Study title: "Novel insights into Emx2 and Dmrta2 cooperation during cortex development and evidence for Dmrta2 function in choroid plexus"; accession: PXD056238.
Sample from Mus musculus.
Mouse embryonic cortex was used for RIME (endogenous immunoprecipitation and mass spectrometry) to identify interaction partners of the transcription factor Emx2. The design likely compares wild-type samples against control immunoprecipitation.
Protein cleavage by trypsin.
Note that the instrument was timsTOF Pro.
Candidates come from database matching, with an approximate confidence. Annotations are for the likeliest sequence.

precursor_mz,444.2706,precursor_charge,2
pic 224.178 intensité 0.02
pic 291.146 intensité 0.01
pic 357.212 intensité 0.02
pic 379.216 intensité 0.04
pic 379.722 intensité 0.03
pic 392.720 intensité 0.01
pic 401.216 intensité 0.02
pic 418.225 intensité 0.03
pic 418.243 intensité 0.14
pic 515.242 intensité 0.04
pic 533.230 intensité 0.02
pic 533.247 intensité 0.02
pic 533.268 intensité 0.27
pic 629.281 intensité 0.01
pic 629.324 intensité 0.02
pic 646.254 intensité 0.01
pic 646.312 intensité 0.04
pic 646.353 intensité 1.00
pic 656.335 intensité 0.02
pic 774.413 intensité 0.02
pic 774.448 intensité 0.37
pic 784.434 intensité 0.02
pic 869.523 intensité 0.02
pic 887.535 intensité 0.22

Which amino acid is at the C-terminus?
Arginine, written R.

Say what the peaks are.
- y3 +KDR, 418.243
- y4 +D, 533.268
- y5 +L, 646.353
- y6 +K, 774.448
- b6++, 357.212
- y3-NH3, 401.216
- y5-NH3, 629.324
- y6-NH3++, 379.216
- b2-H2O, 224.178
- precursor, 887.535

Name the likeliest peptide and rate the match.
LKLDKDR (firm, 99%)

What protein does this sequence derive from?
Large ribosomal subunit protein uL24 (Rpl26, P61255), residues 109 to 115; it is shared, with other genes numbering 1.